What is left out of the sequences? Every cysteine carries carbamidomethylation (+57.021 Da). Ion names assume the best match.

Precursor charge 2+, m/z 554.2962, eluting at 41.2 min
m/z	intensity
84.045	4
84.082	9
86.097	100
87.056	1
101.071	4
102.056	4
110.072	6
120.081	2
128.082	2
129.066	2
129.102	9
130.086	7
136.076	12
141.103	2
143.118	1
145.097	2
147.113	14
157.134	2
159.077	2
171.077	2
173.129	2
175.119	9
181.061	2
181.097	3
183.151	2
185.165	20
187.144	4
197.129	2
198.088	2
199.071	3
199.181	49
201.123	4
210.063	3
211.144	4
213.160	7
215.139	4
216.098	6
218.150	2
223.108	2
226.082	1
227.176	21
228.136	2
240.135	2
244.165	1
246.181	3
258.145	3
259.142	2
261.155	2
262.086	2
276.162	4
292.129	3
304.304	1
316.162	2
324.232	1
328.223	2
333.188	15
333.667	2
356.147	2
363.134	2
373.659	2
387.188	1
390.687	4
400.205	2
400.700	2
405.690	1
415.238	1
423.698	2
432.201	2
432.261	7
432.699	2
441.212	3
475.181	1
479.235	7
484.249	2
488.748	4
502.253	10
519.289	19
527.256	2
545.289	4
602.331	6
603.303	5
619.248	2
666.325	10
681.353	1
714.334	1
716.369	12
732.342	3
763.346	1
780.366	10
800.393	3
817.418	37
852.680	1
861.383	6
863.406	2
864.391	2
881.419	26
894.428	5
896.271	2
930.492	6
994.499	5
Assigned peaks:
175.119 → y(1)
333.188 → y(3)
432.261 → y(4)
519.289 → y(5)
666.325 → y(6)
333.667 → y(6)++
780.366 → y(7)
390.687 → y(7)++
881.419 → y(8)
441.212 → y(8)++
994.499 → y(9)
227.176 → b(2)
328.223 → b(3)
259.142 → y(2)-NH3
316.162 → y(3)-NH3
716.369 → y(7)-CH4SO
763.346 → y(7)-NH3
817.418 → y(8)-CH4SO
863.406 → y(8)-H2O
864.391 → y(8)-NH3
432.201 → y(8)-H2O++
432.699 → y(8)-NH3++
488.748 → y(9)-H2O++
199.181 → a(2)
545.289 → precursor-H2O++
159.077 → int(GT)
187.144 → int(LT-CO)
197.129 → int(LT-H2O)
198.088 → int(TN-H2O)
215.139 → int(LT)
216.098 → int(TN)
240.135 → int(VGT-H2O)
258.145 → int(VGT)
262.086 → int(NM[+15.9949])
363.134 → int(TNM[+15.9949])
86.097 → imm L/I
87.056 → imm N
First choice: ILTNM[+15.9949]SVGTR (99%)
Modified residues: oxidation on M5; Monoisotopic mass: 1106.5754 Da; Precursor error: +2.2 ppm; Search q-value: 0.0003; Protein's organism: Caenorhabditis elegans

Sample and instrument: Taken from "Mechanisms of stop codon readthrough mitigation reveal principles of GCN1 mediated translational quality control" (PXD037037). Organisms in this study: Caenorhabditis elegans and Homo sapiens. The peptides come from proteins digested with trypsin. Acquisition details: instrument Q Exactive HF, fragmentation HCD.